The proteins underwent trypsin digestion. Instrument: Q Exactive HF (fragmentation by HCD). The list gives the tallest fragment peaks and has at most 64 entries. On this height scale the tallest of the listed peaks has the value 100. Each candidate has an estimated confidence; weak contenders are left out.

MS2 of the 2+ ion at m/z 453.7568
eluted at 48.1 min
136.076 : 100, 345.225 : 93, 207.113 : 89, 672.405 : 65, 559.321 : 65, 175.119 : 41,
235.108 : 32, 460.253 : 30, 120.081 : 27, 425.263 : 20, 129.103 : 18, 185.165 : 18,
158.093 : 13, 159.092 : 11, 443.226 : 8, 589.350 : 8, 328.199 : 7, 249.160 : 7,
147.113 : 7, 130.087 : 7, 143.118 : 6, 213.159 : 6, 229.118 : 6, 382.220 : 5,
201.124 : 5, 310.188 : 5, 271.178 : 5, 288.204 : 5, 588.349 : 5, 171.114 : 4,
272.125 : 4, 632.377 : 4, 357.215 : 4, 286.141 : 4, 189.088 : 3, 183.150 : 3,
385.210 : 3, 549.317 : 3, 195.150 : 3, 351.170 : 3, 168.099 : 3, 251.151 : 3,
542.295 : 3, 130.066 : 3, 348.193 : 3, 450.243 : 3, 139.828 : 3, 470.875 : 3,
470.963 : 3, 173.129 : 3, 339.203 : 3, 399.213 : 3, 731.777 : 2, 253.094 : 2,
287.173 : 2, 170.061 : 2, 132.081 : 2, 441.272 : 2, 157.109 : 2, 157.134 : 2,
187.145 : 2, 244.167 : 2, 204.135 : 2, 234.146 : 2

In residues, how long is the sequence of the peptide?
Peptide length = 8 residues.

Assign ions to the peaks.
175.119: y1, 288.204: y2, 345.225: y3, 460.253: y4, 559.321: y5, 672.405: y6, 235.108: b2, 348.193: b3, 157.109: y1-H2O, 158.093: y1-NH3, 271.178: y2-NH3, 328.199: y3-NH3, 443.226: y4-NH3, 542.295: y5-NH3, 207.113: a2, 143.118: int GL-CO, 171.114: int GL, 185.165: int IV-CO, 213.159: int IV, 272.125: int VDG, 286.141: int DGL, 385.210: int IVDG, 136.076: imm(Y)

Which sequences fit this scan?
  AYIVDGLR | near certain